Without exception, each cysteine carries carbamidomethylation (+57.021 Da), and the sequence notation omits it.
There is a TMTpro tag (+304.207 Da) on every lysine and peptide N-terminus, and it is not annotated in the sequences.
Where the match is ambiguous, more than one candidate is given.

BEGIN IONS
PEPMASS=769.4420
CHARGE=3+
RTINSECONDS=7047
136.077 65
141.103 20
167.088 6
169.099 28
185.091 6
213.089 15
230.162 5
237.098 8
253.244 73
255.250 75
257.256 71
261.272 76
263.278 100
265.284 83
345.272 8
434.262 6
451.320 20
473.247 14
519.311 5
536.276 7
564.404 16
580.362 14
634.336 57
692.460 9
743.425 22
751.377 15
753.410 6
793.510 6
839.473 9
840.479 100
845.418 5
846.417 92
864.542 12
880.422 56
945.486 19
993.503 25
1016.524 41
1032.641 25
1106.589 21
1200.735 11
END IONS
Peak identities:
b5 880.422
b6 993.503
y7 1032.641
b7 1106.589
y1 451.320
y2 564.404
b4 751.377
y5 864.542
y9 1200.735
y3 692.460
y4 793.510
b1 434.262
Possible sequences:
- ETSEELLPAPAATQIK, probability 99%
PTMs: only the fixed ones
Formula: C90[13C]14H174N20[15N]4O33
Explained intensity: 18%
Cleavages seen: 11 of 15
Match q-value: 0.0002
Stretches of unproven order: T2-E4, P8-A9, P10-A11

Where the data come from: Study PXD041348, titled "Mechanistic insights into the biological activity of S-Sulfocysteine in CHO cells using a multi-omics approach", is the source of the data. Origin (species): Cricetulus griseus. Sample conditions: run type: fraction series; strain: CHO-K1 GS; material: cells; extract: tryptic peptides, high pH reversed-phase fraction; fraction: fraction 2. The peptides come from proteins digested with trypsin. The measurements were made on timsTOF Pro.